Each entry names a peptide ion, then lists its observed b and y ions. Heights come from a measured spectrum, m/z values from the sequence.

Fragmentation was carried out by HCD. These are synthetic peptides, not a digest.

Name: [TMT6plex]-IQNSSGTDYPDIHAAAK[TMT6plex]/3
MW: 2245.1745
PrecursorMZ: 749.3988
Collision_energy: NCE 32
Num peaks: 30
343.254 10 b1
363.727 52 y5^2+
376.276 24 y1
420.269 18 y6^2+
447.313 34 y2
471.313 8 b2
477.782 1 y7^2+
518.350 78 y3
526.309 19 y8^2+
585.356 7 b3
589.387 100 y4
607.840 23 y9^2+
672.388 8 b4
726.446 41 y5
744.388 7 y12^2+
759.420 9 b5
816.441 6 b6
829.405 15 b13^2+
839.530 5 y6
864.923 8 b14^2+
900.442 5 b15^2+
917.489 6 b7
935.960 2 b16^2+
954.557 5 y7
1032.516 66 b8
1051.610 11 y8
1195.579 25 b9
1214.673 1 y9
1407.659 26 b11
1520.743 10 b12

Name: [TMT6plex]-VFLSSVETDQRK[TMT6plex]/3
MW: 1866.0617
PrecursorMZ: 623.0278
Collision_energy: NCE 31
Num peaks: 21
329.239 11 b1
330.721 100 y3^2+
376.276 7 y1
438.759 17 y5^2+
476.307 6 b2
552.814 1 y7^2+
589.391 7 b3
596.330 2 y8^2+
639.846 8 y9^2+
660.435 3 y3
676.423 4 b4
696.388 8 y10^2+
746.404 3 b11^2+
763.455 8 b5
769.922 30 y11^2+
862.524 5 b6
991.566 10 b7
1005.553 1 y6
1092.614 1 b8
1207.641 27 b9
1278.685 1 y9

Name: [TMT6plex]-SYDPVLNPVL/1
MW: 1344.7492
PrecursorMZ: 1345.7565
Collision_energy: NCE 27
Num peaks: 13
317.202 2 b1
328.223 3 y3
442.266 2 y4
480.266 4 b2
595.292 81 b3
692.345 3 b4
751.471 12 y7
791.414 31 b5
866.498 2 y8
904.498 51 b6
1018.541 100 b7
1115.593 5 b8
1214.662 23 b9